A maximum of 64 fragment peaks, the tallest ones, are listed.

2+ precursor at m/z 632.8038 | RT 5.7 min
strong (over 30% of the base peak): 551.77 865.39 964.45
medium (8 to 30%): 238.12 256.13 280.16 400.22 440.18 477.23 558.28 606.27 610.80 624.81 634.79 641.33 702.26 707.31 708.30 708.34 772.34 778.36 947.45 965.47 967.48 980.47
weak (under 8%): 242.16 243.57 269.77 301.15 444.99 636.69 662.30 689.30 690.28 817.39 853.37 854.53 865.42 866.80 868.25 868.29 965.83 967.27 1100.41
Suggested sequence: [Carbamidomethyl]-DKVSATESGGEK
ID confidence: leaning, 70%
Precursor neutral mass: 1263.593 Da
Marked peaks: 301.15 b2; 400.22 b3; 477.23 y5; 558.28 b5; 606.27 y6; 641.33 b6-H2O; 689.30 y7-H2O; 690.28 y7-NH3; 707.31 y7; 778.36 y8; 865.39 y9; 947.45 y10-NH3; 964.45 y10

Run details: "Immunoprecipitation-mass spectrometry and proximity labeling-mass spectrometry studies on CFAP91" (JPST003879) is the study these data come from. The sample was prepared from Mus musculus. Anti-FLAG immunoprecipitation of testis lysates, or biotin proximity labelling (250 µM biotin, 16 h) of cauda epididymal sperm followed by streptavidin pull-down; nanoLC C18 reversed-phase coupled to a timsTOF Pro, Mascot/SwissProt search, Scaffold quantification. Sample conditions: method: nanoLC-MS/MS, timsTOF Pro. The proteins were cleaved with trypsin.